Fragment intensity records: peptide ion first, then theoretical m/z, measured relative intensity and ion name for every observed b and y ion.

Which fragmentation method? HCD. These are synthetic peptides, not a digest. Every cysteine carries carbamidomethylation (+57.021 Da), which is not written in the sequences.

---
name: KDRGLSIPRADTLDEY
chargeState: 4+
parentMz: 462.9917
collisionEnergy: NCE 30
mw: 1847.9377
productMz: [182.081, 285.672, 311.124, 329.188, 385.730, 400.230, 403.895, 437.577, 475.272, 512.307, 513.614, 556.629, 570.336, 605.339, 655.862, 657.368, 712.404, 769.918]
y: [84, 1, 1, 2, 12, 1, 5, 19, 3, 1, 38, 2, 1, 15, 47, 3, 26, 100]
annotation: ["y1", "b5 2+", "y2", "b6 2+", "b7 2+", "b3", "b11 3+", "b12 3+", "b13 3+", "b9 2+", "b14 3+", "b15 3+", "b5", "b11 2+", "b12 2+", "b6", "b13 2+", "b14 2+"]

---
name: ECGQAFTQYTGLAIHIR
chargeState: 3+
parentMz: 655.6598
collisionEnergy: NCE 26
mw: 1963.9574
productMz: [175.119, 288.203, 290.081, 305.195, 390.248, 425.262, 440.772, 475.161, 522.303, 538.346, 586.333, 609.383, 636.857, 693.266, 710.391, 722.467, 745.909, 779.489, 809.939, 838.449, 880.536, 922.372, 1043.600]
y: [4, 4, 15, 5, 3, 18, 11, 3, 18, 17, 23, 28, 70, 4, 90, 9, 100, 44, 10, 76, 38, 10, 32]
annotation: ["y1", "y2", "b2", "y5 2+", "y7 2+", "y3", "y8 2+", "b4", "y9 2+", "y4", "y10 2+", "y5", "y11 2+", "b6", "y12 2+", "y6", "y13 2+", "y7", "y14 2+", "y15 2+", "y8", "b8", "y9"]

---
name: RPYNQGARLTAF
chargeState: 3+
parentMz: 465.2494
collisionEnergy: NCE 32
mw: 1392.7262
productMz: [166.086, 237.123, 254.161, 266.137, 330.167, 358.677, 417.224, 472.246, 528.789, 531.267, 579.312, 607.356, 614.831, 659.326, 678.393, 716.347, 735.415, 787.385, 863.473]
y: [100, 12, 23, 4, 2, 2, 15, 20, 8, 24, 64, 7, 60, 3, 11, 3, 38, 3, 4]
annotation: ["y1", "y2", "b2", "b4 2+", "b5 2+", "b6 2+", "b3", "b8 2+", "b9 2+", "b4", "b10 2+", "y5", "b11 2+", "b5", "y6", "b6", "y7", "b7", "y8"]

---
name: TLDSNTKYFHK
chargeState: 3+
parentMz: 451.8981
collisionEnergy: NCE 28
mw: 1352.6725
productMz: [147.113, 215.139, 284.172, 412.227, 431.240, 469.248, 512.764, 570.278, 594.303, 626.820, 722.398, 823.446]
y: [10, 21, 4, 1, 2, 4, 17, 100, 6, 25, 3, 2]
annotation: ["y1", "b2", "y2", "y6 2+", "y3", "y7 2+", "y8 2+", "y9 2+", "y4", "y10 2+", "y5", "y6"]

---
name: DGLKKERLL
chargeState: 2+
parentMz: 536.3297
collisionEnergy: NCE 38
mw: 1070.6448
productMz: [132.102, 173.056, 245.186, 286.140, 329.716, 393.763, 401.287, 414.235, 450.305, 470.782, 478.816, 530.330, 542.330, 658.425, 671.372, 786.520, 827.473, 899.604]
y: [5, 5, 2, 4, 1, 33, 13, 11, 7, 7, 42, 40, 4, 100, 1, 50, 1, 3]
annotation: ["y1", "b2", "y2", "b3", "y5 2+", "y6 2+", "y3", "b4", "y7 2+", "b8 2+", "y8 2+", "y4", "b5", "y5", "b6", "y6", "b7", "y7"]

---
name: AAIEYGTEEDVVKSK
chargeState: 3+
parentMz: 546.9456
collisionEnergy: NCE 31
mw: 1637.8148
productMz: [143.081, 147.113, 234.145, 256.166, 362.240, 385.208, 461.308, 467.248, 517.772, 546.283, 560.377, 627.814, 675.404, 692.336, 748.878, 784.396, 804.446, 933.489, 1034.536, 1091.558, 1254.621, 1383.664]
y: [24, 5, 24, 18, 24, 7, 20, 5, 16, 46, 15, 100, 18, 44, 26, 7, 27, 23, 9, 29, 15, 2]
annotation: ["b2", "y1", "y2", "b3", "y3", "b4", "y4", "y8 2+", "y9 2+", "y10 2+", "y5", "y11 2+", "y6", "y12 2+", "y13 2+", "y14 2+", "y7", "y8", "y9", "y10", "y11", "y12"]

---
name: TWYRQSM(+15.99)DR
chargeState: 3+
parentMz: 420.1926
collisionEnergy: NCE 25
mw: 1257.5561
productMz: [175.119, 288.134, 404.690, 486.222, 579.261]
y: [4, 9, 5, 100, 26]
annotation: ["y1", "b2", "y6 2+", "y7 2+", "y8 2+"]

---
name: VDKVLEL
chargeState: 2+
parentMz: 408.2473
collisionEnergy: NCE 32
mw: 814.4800
productMz: [132.102, 215.103, 261.145, 343.198, 374.229, 442.266, 473.297, 555.350, 601.392, 684.393, 716.419]
y: [100, 12, 8, 77, 9, 32, 3, 13, 21, 10, 35]
annotation: ["y1", "b2", "y2", "b3", "y3", "b4", "y4", "b5", "y5", "b6", "y6"]